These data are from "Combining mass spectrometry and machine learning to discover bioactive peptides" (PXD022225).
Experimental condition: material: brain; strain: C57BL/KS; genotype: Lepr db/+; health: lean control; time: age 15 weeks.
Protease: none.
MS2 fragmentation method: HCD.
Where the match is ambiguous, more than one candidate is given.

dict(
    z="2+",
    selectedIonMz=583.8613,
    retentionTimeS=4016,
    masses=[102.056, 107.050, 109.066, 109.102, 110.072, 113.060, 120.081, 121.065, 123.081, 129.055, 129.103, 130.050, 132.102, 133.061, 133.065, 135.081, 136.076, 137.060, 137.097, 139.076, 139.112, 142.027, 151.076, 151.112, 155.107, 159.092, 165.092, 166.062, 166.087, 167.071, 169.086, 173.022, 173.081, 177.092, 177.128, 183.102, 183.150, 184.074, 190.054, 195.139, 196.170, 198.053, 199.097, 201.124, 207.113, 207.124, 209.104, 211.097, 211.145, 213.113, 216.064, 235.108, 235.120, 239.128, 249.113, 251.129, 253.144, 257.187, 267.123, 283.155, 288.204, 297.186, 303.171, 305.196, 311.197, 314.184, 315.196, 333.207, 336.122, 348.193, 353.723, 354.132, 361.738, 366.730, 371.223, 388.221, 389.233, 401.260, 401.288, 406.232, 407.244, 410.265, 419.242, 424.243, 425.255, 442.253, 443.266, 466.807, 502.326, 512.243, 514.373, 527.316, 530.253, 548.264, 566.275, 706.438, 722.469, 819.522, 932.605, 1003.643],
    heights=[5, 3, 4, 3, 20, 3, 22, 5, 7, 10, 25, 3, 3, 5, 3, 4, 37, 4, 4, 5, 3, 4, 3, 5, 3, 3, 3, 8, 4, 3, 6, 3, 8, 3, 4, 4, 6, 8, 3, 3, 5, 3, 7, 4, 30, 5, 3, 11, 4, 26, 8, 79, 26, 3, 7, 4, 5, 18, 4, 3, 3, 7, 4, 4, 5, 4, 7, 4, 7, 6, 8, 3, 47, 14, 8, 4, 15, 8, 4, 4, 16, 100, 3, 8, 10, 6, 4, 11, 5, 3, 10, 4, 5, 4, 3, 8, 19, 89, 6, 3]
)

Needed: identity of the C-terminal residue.
L/I (leucine or isoleucine).

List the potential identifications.
YALPHAILRL
Certainty: 0.99

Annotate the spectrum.
Imm-H = 110.07; y1 = 132.10; Imm-Y = 136.08; int LP-CO = 183.15; a2 = 207.11; int PH-CO = 207.12; int HA = 209.10; int LP = 211.15; b2 = 235.11; int PH = 235.12; y2 = 288.20; b3 = 348.19; y6++ = 361.74; y3 = 401.29; y7++ = 410.27; int ALPH = 419.24; y8++ = 466.81; y9++ = 502.33; y4 = 514.37; y6 = 722.47; y7 = 819.52; y8 = 932.61; y9 = 1003.64

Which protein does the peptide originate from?
Actin, cytoplasmic 2 (Actg1, P63260), residues 169 to 178; it is shared, with other genes numbering 2.

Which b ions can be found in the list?
b2 and b3.

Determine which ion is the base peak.
At m/z 410.265 the ion is y7++, which denotes the last 7 residues (PHAILRL), charge 2+.

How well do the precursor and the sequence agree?
By calculation the m/z is 583.8559, which means an error of +9.3 ppm.